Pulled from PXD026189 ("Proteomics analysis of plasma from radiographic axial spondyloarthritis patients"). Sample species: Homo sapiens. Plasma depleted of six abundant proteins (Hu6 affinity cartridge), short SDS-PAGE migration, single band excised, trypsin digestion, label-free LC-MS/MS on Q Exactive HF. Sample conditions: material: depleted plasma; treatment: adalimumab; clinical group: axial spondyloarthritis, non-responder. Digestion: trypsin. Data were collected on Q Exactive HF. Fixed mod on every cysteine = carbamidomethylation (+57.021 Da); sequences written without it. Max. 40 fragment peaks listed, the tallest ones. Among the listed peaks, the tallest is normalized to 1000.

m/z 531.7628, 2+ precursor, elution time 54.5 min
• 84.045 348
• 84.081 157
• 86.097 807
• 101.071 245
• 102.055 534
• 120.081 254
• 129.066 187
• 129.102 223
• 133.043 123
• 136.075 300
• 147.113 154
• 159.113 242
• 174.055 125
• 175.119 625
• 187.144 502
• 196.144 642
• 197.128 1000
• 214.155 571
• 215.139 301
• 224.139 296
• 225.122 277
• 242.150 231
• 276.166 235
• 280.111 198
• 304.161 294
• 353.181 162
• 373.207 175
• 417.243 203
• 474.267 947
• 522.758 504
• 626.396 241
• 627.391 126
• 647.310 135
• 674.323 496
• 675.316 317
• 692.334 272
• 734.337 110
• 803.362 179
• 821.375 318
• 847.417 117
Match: QLEW[+31.9898]GLER (0.90)
Modifications: dioxidation on W4
Formula: C46H71N13O16
Share of listed intensity explained: 55%
From protein: Complement component C6 (C6, P13671)
Organism: Homo sapiens
Residues whose order the peaks leave open: Q1-L2
Interpreted peaks: 175.119 [y(1) +R], 304.161 [y(2) +E], 417.243 [y(3) +L], 474.267 [y(4) +G], 692.334 [y(5) +W[+31.9898]], 821.375 [y(6) +E], 242.150 [b(2) +QL], 674.323 [y(5)-H2O], 803.362 [y(6)-H2O], 224.139 [b(2)-H2O], 225.122 [b(2)-NH3], 353.181 [b(3)-H2O], 101.071 [a(1)], 214.155 [a(2)], 522.758 [prec-H2O 2+], 84.045 [Imm-E-H2O], 86.097 [Imm-L/I], 102.055 [Imm-E]